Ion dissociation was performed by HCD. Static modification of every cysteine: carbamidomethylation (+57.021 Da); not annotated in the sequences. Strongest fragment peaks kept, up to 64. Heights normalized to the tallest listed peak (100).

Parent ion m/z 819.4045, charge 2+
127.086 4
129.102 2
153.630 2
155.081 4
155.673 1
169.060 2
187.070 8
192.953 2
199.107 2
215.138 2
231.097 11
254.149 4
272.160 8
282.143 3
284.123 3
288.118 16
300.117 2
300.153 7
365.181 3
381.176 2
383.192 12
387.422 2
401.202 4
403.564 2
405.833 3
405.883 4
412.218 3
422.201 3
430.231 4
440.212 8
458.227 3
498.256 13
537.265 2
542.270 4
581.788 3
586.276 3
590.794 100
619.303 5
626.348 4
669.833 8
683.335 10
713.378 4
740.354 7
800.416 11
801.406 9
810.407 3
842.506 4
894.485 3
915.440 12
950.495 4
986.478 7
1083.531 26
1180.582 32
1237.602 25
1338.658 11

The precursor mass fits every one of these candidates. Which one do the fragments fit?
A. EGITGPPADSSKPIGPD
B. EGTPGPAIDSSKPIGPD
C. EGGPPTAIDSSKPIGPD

A, sequence EGITGPPADSSKPIGPD. The matched b and y ions number 20 for A, 12 for B and 12 for C.

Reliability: 0.99
Fragment matches: {"y2": 231.097, "y3": 288.118, "y5": 498.256, "y6": 626.348, "y7": 713.378, "y8": 800.416, "y9": 915.440, "y10": 986.478, "y11": 1083.531, "y11²⁺": 542.270, "y12": 1180.582, "y12²⁺": 590.794, "y14": 1338.658, "y14²⁺": 669.833, "b2": 187.070, "b3": 300.153, "b4": 401.202, "b5": 458.227, "b13": 1237.602, "b13²⁺": 619.303, "y12-H2O²⁺": 581.788, "b2-H2O": 169.060, "b3-H2O": 282.143, "b4-H2O": 383.192, "b5-H2O": 440.212, "b6-H2O": 537.265, "a3": 272.160, "a5": 430.231, "parent-H2O²⁺": 810.407, "int GP-CO": 127.086, "int GP": 155.081, "int IT": 215.138, "int PAD": 284.123, "int PPAD": 381.176}